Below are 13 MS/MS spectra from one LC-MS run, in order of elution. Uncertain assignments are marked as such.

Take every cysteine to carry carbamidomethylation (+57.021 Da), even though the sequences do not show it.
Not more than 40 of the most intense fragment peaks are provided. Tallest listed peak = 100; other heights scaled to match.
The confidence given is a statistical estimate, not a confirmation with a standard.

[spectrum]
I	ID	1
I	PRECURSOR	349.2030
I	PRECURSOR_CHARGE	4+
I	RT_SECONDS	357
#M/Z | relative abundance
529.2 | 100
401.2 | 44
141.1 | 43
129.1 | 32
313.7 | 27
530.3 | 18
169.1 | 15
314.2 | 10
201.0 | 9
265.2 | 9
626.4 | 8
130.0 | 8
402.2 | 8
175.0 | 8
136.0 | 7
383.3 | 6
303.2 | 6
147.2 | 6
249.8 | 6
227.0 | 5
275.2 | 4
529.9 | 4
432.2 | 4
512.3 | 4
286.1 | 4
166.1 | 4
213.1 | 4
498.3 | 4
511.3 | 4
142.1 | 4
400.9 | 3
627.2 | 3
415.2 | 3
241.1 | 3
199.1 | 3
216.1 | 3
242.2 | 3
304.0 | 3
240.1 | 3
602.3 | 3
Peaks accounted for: y1 (175.0); y3 (401.2); b3 (286.1); y3-H2O (383.3); b4^2+ or y3^2+ (201.0); b5 or y4 (529.2); imm(Y) (136.0); y3 isotope (402.2)
Top candidate: GDLDKAYTKLIR with an M+1 precursor
Posterior probability: 0.40
Neutral mass: 1392.783 Da (M+1 peak)

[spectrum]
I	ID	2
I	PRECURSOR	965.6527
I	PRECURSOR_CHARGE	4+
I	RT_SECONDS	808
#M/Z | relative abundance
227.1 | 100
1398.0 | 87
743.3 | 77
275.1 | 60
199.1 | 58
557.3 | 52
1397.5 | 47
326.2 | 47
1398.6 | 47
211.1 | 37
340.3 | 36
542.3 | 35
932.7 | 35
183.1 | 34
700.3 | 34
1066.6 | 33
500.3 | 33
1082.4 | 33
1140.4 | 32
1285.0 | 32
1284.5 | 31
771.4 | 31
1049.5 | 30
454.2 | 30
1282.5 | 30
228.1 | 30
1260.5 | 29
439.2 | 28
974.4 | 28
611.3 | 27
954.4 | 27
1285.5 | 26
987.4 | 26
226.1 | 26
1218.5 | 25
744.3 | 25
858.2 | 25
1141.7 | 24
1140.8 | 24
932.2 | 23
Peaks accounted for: y3 (275.1); y5 (500.3); y6 (557.3); y8 (743.3); y9 (858.2); y10 (987.4); y13 (1260.5); y20^2+ (974.4); y22^2+ (1082.4); y23^2+ (1140.4); y26^2+ (1285.0); y28^2+ (1397.5); b2 (211.1); b3 (340.3); b4 (439.2); b10 (1066.6); a2 (183.1); y8 isotope (744.3)
Top candidate: LPEVQQATKAPESSDDSEDSSDSSSGSEEDGEGPQGAK + a sodium ion in place of a proton (+21.982 Da) (site open)
Posterior probability: 0.40
Neutral mass: 3858.582 Da

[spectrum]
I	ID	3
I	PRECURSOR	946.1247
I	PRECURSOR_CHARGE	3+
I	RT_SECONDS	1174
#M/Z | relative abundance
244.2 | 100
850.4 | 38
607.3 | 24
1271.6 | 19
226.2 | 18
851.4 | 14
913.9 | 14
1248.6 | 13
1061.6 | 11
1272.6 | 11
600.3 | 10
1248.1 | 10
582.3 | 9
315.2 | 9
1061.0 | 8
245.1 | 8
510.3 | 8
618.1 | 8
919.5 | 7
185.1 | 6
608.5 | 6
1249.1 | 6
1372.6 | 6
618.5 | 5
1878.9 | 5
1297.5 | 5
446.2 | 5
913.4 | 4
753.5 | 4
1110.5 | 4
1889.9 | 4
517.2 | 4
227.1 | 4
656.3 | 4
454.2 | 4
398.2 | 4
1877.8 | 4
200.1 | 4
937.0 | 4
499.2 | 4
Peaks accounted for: y2 (244.2); y4 (446.2); y6 (656.3); y7 (753.5); y8 (850.4); y20^2+ (1061.6); b2 (200.1); b3 (315.2); b5 (517.2); b6 (618.5); b18^3+ (607.3); b25^2+ (1297.5); y2-H2O (226.2); y9-H3PO4 (919.5); y12-NH3 (1372.6); y21-H3PO4^2+ (1061.0); b4-H2O (398.2); b5-H2O (499.2); b6-H2O (600.3); b13-H2O (1271.6); b25-H3PO4^2+ (1248.6); y16-H2O^3+ or y16-NH3^3+ (582.3); parent-H3PO4^3+ (913.9); y8 isotope (851.4); b13-H2O isotope (1272.6)
Top candidate: KADTTTPTTSAITASRSES[Phospho]PPPLSDPK
Posterior probability: 0.75
Competing matches: KADTTTPTTSAITASRS[Phospho]ESPPPLSDPK, 0.05; KADTTTPTTSAITAS[Phospho]RSESPPPLSDPK, 0.05
The site of the modification is ambiguous.
Neutral mass: 2835.352 Da

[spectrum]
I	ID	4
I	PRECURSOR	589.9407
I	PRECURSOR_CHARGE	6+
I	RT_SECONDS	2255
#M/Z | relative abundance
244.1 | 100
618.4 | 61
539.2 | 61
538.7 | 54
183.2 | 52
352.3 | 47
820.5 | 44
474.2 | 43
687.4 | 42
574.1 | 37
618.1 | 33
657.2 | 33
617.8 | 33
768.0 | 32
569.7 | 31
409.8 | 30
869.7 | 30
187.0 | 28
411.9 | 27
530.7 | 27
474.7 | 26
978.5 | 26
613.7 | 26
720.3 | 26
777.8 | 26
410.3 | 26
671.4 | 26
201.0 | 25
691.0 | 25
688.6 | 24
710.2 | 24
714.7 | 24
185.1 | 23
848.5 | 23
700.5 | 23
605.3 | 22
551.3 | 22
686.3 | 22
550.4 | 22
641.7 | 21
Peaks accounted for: y4^2+ (244.1); y6^2+ (352.3); y7^2+ (409.8); y8^2+ (474.2); y9^2+ (538.7); y11^2+ (618.1); b6 (657.2); b12^2+ (641.7); y6-NH3 (686.3)
Top candidate: ERAGQDMGLEHGFEKPLDSAMSAEEDTDVRGR with an M+1 precursor
Posterior probability: 0.90
Neutral mass: 3533.601 Da (M+1 peak)

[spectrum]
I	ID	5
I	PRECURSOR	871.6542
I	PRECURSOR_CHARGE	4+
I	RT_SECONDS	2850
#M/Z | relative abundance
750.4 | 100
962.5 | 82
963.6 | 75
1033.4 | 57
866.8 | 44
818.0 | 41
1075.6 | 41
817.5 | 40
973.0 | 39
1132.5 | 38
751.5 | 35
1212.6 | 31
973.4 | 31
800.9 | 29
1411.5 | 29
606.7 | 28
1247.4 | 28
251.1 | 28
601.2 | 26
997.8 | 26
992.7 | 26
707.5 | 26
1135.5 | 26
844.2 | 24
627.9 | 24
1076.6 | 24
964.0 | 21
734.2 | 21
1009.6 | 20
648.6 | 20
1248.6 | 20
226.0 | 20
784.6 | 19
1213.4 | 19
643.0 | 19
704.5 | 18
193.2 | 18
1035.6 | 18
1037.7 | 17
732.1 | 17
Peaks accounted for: y6 (817.5); y8 (1033.4); y9 (1132.5); y10 (1247.4); y18^2+ (1135.5); b6 (750.4); b8 (962.5); b9 (1075.6); b10 (1212.6); b10^2+ or y14^3+ (606.7); parent-H2O^4+ (866.8); b6 isotope (751.5); b9 isotope (1076.6); b10 isotope (1213.4); y10 isotope (1248.6)
Top candidate: DLLRHDPDLHMHQGYDKYDVSEFCSYIK with an M+2 precursor
Posterior probability: 0.90
Neutral mass: 3482.588 Da (M+2 peak)

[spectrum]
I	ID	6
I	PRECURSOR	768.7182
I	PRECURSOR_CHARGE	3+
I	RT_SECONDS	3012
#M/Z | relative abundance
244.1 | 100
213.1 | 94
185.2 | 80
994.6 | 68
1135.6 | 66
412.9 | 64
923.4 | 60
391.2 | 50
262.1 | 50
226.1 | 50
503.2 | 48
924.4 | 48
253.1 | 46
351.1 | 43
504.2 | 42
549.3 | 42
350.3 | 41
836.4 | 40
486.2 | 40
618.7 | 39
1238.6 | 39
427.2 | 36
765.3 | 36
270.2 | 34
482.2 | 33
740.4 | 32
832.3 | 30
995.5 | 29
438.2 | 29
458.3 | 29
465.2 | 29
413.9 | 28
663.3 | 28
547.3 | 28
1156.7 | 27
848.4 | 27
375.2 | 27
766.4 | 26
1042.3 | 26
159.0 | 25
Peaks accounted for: y2 (262.1); y3 (375.2); y4 (503.2); y10 (1135.6); b2 (185.2); b16^2+ (836.4)
Top candidate: IAEPNLDTADKEDTASEKLSR with an M+1 precursor
Posterior probability: 0.85
Neutral mass: 2303.133 Da (M+1 peak)

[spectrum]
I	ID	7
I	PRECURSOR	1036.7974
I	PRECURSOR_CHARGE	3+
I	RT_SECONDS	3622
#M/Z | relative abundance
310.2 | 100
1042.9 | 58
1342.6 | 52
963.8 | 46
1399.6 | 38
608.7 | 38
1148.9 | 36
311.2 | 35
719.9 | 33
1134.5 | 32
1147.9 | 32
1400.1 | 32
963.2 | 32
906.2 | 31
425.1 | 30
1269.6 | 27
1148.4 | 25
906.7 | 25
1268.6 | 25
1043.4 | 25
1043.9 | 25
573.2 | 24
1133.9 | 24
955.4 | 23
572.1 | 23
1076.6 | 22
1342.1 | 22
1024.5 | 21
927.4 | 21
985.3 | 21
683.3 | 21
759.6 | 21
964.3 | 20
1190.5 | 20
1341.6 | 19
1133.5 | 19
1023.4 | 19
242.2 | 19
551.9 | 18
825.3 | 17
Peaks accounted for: y2 (310.2); y3 (425.1); y4 (572.1); y8 (1023.4); b11^2+ (608.7); b16^2+ (906.2); b17^2+ (963.8); b19^2+ (1042.9); b21^2+ (1147.9); b24^2+ (1341.6); y5-NH3 (683.3)
Top candidate: DGLSDERGRDDCGTFEDTGPLLQFDYK with an M+2 precursor
Posterior probability: 0.85
Neutral mass: 3107.370 Da (M+2 peak)

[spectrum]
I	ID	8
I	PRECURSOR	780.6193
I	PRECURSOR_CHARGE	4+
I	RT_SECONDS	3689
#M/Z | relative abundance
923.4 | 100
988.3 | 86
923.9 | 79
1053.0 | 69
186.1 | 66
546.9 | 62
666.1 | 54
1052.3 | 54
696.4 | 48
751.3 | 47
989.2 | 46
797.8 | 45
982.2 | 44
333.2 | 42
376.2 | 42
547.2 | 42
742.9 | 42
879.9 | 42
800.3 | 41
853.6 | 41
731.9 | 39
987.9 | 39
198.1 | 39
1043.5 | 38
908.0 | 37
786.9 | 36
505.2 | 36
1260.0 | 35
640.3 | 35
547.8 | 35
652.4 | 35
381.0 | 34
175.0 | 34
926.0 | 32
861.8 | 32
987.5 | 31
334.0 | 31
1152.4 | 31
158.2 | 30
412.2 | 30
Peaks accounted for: y1 (175.0); y7 (751.3); y14^2+ (800.3); y15^2+ (879.9); y16^2+ (923.4); y17^2+ (988.3); y18^2+ (1052.3); y20^2+ (1152.4); b2 (186.1); b3 (333.2); b5 (505.2); a2 (158.2)
Top candidate: NAFATPTISLQESCDYLDRGQPASSFSR with an M+1 precursor
Posterior probability: 0.60
Competing matches: NAFATPTISLQESCDYLDRGQ[Deamidated]PASSFSR, 0.30
The extra dalton could be deamidation or an isotope peak.
Neutral mass: 3118.448 Da (M+1 peak)

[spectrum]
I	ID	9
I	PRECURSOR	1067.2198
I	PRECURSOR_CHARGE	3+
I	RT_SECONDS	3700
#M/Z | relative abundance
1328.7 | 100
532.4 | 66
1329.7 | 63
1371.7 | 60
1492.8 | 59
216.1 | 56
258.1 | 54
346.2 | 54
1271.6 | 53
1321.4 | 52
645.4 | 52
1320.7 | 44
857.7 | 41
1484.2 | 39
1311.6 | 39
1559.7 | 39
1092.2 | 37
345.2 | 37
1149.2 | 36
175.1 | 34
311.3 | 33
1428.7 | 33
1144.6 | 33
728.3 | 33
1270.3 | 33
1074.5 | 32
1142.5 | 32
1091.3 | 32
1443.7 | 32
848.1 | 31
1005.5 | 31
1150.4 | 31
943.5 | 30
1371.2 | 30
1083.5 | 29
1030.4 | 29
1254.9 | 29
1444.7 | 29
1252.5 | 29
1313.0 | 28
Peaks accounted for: nothing assigned
Top candidate: unknown
Neutral mass: 3198.638 Da

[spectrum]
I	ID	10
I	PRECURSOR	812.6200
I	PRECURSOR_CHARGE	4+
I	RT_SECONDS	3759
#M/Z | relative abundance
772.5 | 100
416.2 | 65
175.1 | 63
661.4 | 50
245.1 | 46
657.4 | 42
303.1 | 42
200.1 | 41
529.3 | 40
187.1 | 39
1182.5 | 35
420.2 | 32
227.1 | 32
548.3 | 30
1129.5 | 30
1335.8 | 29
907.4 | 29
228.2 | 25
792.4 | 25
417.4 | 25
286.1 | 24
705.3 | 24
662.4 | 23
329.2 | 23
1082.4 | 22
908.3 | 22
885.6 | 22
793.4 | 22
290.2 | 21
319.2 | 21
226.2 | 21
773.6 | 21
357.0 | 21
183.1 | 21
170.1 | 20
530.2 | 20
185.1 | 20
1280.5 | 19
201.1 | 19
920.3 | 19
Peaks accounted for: y1 (175.1); y2 (303.1); y3 (416.2); y4 (529.3); y5 (657.4); y5^2+ (329.2); y6 (772.5); y7 (885.6); y9 (1129.5); b4 (420.2); b6 (548.3); b7 (661.4); b8 (792.4); b9 (907.4); b12 (1280.5); b13^2+ (705.3); y2-NH3 (286.1); y3 isotope (417.4); b7 isotope (662.4); y6 isotope (773.6)
Top candidate: KGAYGALMDEEDEGSKFCEEDIDQILQR with an M+1 precursor
Posterior probability: 0.99
Neutral mass: 3246.451 Da (M+1 peak)

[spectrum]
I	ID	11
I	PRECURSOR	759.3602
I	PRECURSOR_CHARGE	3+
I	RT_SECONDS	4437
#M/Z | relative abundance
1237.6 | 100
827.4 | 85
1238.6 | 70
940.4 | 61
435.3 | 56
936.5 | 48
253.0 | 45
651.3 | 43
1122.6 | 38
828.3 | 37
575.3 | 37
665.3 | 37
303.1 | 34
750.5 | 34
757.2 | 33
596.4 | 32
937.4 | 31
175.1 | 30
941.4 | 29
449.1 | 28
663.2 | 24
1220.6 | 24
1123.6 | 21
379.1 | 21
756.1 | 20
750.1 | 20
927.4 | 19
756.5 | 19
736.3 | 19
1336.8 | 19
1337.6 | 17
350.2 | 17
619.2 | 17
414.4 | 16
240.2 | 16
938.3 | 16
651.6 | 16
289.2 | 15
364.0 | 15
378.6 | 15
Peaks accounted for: y1 (175.1); y3 (435.3); y5 (651.3); y6 (750.5); y8 (936.5); y10 (1122.6); y11 (1237.6); y11^2+ (619.2); y12 (1336.8); b2 (253.0); b3 (350.2); b4 (449.1); b5 (596.4); b6 (756.1); b6^2+ (379.1); b7 (827.4); b7^2+ (414.4); b8 (940.4); y11-NH3 (1220.6); b7 isotope (828.3); y8 isotope (937.4); b8 isotope (941.4); y10 isotope (1123.6); y11 isotope (1238.6); y12 isotope (1337.6)
Top candidate: DHPVFCALVN[Deamidated]GEGEVTDFLR
Posterior probability: 0.90
Neutral mass: 2275.059 Da

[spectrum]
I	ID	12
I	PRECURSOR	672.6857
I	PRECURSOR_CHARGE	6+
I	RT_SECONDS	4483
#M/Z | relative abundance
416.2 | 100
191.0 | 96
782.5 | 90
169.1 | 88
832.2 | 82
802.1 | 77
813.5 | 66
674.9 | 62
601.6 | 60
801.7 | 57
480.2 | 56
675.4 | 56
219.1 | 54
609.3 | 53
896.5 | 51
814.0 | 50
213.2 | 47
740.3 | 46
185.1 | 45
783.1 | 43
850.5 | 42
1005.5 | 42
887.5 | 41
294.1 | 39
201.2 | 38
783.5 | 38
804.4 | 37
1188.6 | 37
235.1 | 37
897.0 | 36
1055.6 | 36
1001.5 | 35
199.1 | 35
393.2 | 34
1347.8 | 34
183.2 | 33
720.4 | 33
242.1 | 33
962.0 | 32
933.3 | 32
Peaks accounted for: y4 (416.2); y8 (887.5); y12 (1347.8); y22^3+ (801.7); b2 (219.1); b8 (804.4); b9 (933.3); b12 (1188.6); a2 (191.0); b19^2+ or y17^2+ (962.0)
Top candidate: AFGPSETNESPAVVLEPPVVSMEVSEPHILETLKPATK with an M+1 precursor
Posterior probability: 0.90
Neutral mass: 4030.071 Da (M+1 peak)

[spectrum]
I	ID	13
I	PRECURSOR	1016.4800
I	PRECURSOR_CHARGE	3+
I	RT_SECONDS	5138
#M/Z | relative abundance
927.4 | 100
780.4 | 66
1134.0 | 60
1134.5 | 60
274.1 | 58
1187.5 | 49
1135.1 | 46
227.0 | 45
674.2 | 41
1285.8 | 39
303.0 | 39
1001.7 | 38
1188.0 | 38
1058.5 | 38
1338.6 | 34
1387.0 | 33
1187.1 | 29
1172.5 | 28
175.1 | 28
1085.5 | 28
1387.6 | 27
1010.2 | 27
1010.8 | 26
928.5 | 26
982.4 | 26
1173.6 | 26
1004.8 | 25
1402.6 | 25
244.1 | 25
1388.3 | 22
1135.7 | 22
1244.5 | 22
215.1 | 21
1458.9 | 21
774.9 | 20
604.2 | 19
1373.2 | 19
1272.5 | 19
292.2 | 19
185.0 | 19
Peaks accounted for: y1 (175.1); y2 (274.1); y6 (780.4); y8 (982.4); y20^2+ (1187.5); y21^2+ (1244.5); y23^2+ (1402.6); b2 (244.1); b5 (674.2); b19^2+ (1134.0); b21^2+ (1272.5); b23^2+ (1387.0); parent-H2O^3+ (1010.2)
Top candidate: SREWDMEALRSTLQTMESDIYTEVR with an M+1 precursor
Posterior probability: 0.90
Neutral mass: 3046.418 Da (M+1 peak)

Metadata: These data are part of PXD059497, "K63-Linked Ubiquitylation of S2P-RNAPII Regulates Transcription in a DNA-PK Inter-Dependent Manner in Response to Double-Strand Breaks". The origin of the sample is Homo sapiens. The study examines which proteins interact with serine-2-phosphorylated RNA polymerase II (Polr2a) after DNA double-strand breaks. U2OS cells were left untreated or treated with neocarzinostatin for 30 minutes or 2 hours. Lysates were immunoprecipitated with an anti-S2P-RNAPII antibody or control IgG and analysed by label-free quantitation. Cell lysis, immunoprecipitation with anti-S2P-RNAPII or IgG, on-bead digestion; EvoSep ONE LC coupled to Orbitrap Fusion Lumos with FAIMS Pro, label-free quantitation. The sample: strain: U2OS; material: cell lysate immunoprecipitate; treatment: neocarzinostatin; time: 2 h; antibody: S2P-RNAPII; extract: immunoprecipitation, on-bead digestion. Proteolysis: trypsin. The spectra come from Orbitrap Fusion Lumos, and fragmentation was by HCD. Fragments were measured at unit resolution, so match them within 0.5 m/z.